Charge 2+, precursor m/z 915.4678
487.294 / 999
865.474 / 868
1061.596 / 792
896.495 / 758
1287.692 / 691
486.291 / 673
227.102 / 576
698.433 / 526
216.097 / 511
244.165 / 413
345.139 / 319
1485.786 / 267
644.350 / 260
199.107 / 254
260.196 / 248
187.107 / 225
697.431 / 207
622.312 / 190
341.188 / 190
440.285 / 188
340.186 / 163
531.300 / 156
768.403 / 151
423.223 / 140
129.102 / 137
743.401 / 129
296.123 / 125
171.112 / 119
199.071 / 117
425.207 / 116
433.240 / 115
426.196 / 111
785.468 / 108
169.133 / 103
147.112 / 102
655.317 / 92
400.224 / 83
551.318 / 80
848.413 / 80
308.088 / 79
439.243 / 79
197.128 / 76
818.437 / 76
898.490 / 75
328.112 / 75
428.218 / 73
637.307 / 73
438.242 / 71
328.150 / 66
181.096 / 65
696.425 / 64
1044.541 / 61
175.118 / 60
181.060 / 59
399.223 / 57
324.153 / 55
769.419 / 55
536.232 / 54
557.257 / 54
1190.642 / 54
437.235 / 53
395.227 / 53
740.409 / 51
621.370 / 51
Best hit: SQEPTPEPVPAQEPVPK
ID confidence: 99%
Mods: none
Bond coverage: 9 of 16
Taxon: Danio rerio
Neutral mass: 1828.921 Da
Order not fixed by the main ion series: S1-Q2, P4-T5, P8-V9, P10-E13, P14-V15
Fragment matches: 129.102: y1-H2O, 147.112: y1, 199.071: b2-NH3, 216.097: b2, 244.165: y2, 324.153: int PEP, 328.112: b3-NH3, 328.150: int EPT, 345.139: b3, 423.223: int PEPV, 426.196: int PAQE, 433.240: y8²⁺, 440.285: y4, 531.300: y10²⁺, 551.318: y5-H2O, 644.350: y12²⁺, 743.401: y14²⁺, 865.474: y8, 1061.596: y10, 1190.642: y11, 1287.692: y12, 1485.786: y14

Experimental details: Sample: Danio rerio. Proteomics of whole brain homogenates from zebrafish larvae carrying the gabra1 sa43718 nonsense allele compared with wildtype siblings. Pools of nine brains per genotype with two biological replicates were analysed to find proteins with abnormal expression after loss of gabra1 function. The protease used was trypsin. The instrument used was Q Exactive.